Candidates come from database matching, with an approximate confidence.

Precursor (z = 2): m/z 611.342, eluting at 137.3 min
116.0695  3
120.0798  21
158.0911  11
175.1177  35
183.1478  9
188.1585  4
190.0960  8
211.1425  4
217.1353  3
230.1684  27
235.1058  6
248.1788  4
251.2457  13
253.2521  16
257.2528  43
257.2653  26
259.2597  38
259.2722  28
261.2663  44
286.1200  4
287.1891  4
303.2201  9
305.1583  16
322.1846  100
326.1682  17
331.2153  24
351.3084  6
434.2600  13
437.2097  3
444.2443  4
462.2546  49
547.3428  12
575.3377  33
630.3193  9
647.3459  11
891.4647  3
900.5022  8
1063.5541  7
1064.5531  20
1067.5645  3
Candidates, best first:
1. [+229.1629]-TMIPLDFR: 0.99
Theoretical neutral mass: 1220.6790 Da; Cleavages seen: 6 of 7; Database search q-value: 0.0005; Neutral mass: 1220.669 Da; Order not shown by the fragments: P4-L5
Explained peaks:
116.0695  3 [?]
120.0798  21 [imm. F]
158.0911  11 [y1-17]
175.1177  35 [y1]
183.1478  9 [internal IP-28]
188.1585  4 [?]
190.0960  8 [?]
211.1425  4 [internal IP]
217.1353  3 [?]
230.1684  27 [tag ion]
235.1058  6 [?]
248.1788  4 [?]
251.2457  13 [?]
253.2521  16 [?]
257.2528  43 [?]
257.2653  26 [?]
259.2597  38 [?]
259.2722  28 [?]
261.2663  44 [?]
286.1200  4 [?]
287.1891  4 [?]
303.2201  9 [a1]
305.1583  16 [y2-17]
322.1846  100 [y2]
326.1682  17 [internal PLD]
331.2153  24 [b1]
351.3084  6 [?]
434.2600  13 [a2]
437.2097  3 [y3]
444.2443  4 [b2-18]
462.2546  49 [b2]
547.3428  12 [a3]
575.3377  33 [b3]
630.3193  9 [y5-17]
647.3459  11 [y5]
891.4647  3 [y7]
900.5022  8 [b6]
1063.5541  7 [?]
1064.5531  20 [?]
1067.5645  3 [?]

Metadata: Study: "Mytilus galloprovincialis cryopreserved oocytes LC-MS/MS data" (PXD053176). The origin of the sample is Mytilus galloprovincialis. Sample conditions: material: oocytes; multiplexed conditions: seawater control, DMSO 1.5 M, ethylene glycol 1.5 M, each cryoprotectant with flash freezing or monitored slow freezing; fraction: 7. Digestion was done with trypsin. The mass spectrometer used for acquisition was LTQ Orbitrap Elite.